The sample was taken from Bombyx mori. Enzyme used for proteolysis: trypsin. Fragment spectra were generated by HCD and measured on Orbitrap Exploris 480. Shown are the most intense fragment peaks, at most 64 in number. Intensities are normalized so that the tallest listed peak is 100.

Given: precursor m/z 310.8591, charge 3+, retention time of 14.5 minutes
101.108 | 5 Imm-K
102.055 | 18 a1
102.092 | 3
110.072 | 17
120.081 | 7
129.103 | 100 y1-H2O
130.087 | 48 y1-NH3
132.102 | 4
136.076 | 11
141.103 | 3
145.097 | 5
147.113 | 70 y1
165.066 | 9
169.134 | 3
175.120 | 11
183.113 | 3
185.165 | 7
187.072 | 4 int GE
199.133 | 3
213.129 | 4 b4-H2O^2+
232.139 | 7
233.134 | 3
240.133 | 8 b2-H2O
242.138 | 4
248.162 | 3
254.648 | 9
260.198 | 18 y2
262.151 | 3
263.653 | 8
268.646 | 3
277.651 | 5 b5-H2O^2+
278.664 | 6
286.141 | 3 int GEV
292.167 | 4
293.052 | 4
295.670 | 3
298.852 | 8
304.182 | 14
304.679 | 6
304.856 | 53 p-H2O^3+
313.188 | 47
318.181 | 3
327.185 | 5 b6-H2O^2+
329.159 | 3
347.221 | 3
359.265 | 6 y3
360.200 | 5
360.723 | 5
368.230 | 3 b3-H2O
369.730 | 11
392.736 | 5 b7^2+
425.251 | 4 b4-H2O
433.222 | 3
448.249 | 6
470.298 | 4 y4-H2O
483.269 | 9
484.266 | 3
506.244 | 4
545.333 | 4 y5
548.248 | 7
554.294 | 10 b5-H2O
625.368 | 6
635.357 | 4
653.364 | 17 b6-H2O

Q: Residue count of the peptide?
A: The peptide has 8 residues.

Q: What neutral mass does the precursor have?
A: 929.555 Da, from (m/z − 1.00728) × 3.

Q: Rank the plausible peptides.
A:
- EKKGEVIK [99%]

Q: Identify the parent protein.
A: Low molecular mass lipoprotein PBMHP-6 (P09334), residues 55 to 62 (not unique: other genes encoding it, 2).

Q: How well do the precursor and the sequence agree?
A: The m/z should be 310.8588 in theory, so the error is +1.0 ppm.

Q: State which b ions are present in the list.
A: b7.

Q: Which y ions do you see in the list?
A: y1, y2, y3 and y5.